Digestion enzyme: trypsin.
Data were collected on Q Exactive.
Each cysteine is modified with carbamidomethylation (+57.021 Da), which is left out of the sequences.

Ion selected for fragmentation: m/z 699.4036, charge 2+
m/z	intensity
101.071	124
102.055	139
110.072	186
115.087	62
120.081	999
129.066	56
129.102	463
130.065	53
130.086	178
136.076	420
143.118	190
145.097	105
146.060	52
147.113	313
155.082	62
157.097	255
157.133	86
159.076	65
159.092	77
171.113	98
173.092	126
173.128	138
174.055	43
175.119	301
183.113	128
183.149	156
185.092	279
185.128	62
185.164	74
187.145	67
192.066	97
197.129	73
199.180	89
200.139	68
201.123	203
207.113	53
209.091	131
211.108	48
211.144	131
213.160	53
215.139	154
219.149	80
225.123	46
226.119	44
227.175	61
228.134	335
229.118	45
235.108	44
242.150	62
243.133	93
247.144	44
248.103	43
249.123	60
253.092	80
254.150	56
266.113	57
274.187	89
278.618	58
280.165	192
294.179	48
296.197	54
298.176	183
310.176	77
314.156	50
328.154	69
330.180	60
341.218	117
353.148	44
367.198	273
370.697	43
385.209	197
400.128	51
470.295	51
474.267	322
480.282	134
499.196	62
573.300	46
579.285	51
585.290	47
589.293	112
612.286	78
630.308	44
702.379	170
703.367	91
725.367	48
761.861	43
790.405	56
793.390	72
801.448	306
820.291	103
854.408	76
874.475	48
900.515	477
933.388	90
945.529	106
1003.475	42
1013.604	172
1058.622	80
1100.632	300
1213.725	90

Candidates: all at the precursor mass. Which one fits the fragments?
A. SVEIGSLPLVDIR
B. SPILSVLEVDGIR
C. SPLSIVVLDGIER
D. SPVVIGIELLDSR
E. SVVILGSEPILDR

C fits best.

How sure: high
Assigned peaks: 102.055 = imm(E), 157.097 = a2, 175.119 = y1, 185.092 = b2, 280.165 = b3-H2O, 298.176 = b3, 367.198 = b4-H2O, 385.209 = b4, 474.267 = y4, 480.282 = b5-H2O, 589.293 = y5, 702.379 = y6, 801.448 = y7, 900.515 = y8, 1013.604 = y9, 1100.632 = y10, 1213.725 = y11